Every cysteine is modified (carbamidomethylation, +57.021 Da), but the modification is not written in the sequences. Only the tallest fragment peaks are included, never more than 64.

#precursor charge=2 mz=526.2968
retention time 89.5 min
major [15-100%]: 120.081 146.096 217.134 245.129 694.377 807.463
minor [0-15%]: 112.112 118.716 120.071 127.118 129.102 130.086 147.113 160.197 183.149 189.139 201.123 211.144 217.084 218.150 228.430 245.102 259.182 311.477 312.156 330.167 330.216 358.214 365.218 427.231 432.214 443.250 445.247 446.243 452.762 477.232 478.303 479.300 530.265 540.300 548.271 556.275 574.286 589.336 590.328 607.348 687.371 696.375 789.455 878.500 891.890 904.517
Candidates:
* (+26.02)-FAISELFAK 0.85
Calculated monoisotopic mass: 1050.5750 Da
Precursor error: +3.9 ppm
Protein's organism: Mus musculus
Stretches of unproven order: none
Marked peaks:
217.134  a2
245.129  b2
807.463  y7
694.377  y6
120.081  imm(F)
146.096  a1
365.218  y3
330.167  int ISE
147.113  y1
478.303  y4
358.214  b3
129.102  y1-H2O
218.150  y2
574.286  b5
556.275  b5-H2O
130.086  y1-NH3
687.371  b6
607.348  y5
477.232  int SELF
878.500  y8
443.250  int ISEL
445.247  b4
330.216  a3
312.156  int ISE-H2O
589.336  y5-H2O
427.231  b4-H2O
217.084  int SE
201.123  y2-NH3
789.455  y7-H2O

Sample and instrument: The sample is from Mus musculus. Conditions of this sample: material: primary myoblasts; genotype: floxed control (Tnf flox); time: 2 days differentiation; extract: nuclear protein fraction. The peptides result from digestion with trypsin. MS2 spectra: HCD, acquired on Orbitrap Exploris 480.